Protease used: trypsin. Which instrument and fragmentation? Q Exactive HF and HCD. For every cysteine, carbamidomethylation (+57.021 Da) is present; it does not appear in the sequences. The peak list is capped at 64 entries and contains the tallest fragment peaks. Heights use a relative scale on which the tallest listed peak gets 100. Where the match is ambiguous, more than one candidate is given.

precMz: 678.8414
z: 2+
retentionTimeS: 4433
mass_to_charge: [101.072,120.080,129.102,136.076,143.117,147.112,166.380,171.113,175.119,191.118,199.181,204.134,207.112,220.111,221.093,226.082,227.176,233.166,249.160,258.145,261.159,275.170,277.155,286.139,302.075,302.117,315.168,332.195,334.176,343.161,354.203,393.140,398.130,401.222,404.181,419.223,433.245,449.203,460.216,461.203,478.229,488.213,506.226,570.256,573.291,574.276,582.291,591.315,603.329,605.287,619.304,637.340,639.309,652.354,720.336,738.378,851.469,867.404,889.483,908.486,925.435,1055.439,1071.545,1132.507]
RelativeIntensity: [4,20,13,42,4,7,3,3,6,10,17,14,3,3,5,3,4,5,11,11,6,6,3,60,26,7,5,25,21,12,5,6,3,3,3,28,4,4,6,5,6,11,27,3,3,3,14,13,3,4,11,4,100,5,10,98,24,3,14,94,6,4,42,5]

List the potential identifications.
GDIYGIVGYSGAGK (confident)

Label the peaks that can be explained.
m/z 129.102: y_1-H2O
m/z 136.076: Imm-Y
m/z 143.117: internal GI-CO
m/z 147.112: y_1
m/z 171.113: internal GI
m/z 204.134: y_2
m/z 221.093: internal YG
m/z 249.160: internal IY-CO
m/z 258.145: a_3
m/z 275.170: y_3
m/z 277.155: internal IY
m/z 286.139: b_3
m/z 315.168: y_4-NH3
m/z 332.195: y_4
m/z 334.176: internal IYG
m/z 401.222: y_5-H2O
m/z 419.223: y_5
m/z 433.245: internal YGIV
m/z 449.203: b_4
m/z 478.229: a_5
m/z 488.213: b_5-H2O
m/z 506.226: b_5
m/z 582.291: y_6
m/z 591.315: a_6
m/z 619.304: b_6
m/z 639.309: y_7
m/z 738.378: y_8
m/z 851.469: y_9
m/z 908.486: y_10
m/z 1071.545: y_11

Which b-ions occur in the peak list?
b3, b4, b5 and b6.

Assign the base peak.
The ion at m/z 639.309 is y_7, corresponding to the last 7 residues (GYSGAGK), charge 1+.

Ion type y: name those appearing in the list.
y1, y2, y3, y4, y5, y6, y7, y8, y9, y10 and y11.